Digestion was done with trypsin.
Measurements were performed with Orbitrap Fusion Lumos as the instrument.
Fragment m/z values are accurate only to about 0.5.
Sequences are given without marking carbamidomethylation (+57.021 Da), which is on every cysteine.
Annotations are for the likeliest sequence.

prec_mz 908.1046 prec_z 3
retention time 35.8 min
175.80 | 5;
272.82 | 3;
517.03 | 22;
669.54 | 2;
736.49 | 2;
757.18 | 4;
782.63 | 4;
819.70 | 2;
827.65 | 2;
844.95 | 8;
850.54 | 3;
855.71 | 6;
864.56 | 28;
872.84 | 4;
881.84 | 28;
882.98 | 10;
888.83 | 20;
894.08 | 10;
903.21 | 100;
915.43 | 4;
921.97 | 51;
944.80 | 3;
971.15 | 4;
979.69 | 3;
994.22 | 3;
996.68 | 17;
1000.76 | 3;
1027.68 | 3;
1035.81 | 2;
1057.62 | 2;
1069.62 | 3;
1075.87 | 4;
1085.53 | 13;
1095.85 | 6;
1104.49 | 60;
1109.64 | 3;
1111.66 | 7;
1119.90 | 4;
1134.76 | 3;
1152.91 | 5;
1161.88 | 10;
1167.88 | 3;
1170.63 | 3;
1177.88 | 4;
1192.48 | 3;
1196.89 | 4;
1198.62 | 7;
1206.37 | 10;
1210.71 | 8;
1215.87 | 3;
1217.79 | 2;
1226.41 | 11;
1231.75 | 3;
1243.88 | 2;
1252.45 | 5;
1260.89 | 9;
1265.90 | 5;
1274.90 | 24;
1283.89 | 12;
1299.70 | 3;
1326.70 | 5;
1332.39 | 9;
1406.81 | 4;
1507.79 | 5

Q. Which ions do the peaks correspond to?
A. 1104.49 (y19(2+)) | 1274.90 (b22(2+) or y22-H2O(2+)) | 996.68 (y9) | 1085.53 (b8) | 1283.89 (y22(2+)) | 1226.41 (y21(2+)) | 1161.88 (y20(2+)) | 1206.37 (b21(2+)) | 1210.71 (y11) | 1111.66 (y10) | 1198.62 (b9) | 757.18 (b12(2+)) | 1177.88 (b20(2+)) | 1406.81 (y13-NH3) | 782.63 (y7) | 971.15 (b16(2+)) | 1027.68 (b17(2+)) | 994.22 (y17(2+)) | 1170.63 (a9) | 1299.70 (b10) | 669.54 (y6) | 819.70 (y15(2+))

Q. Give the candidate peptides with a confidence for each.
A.
1) RDEDGYYWITGRVDDVLNVSGHR (confidence 99%)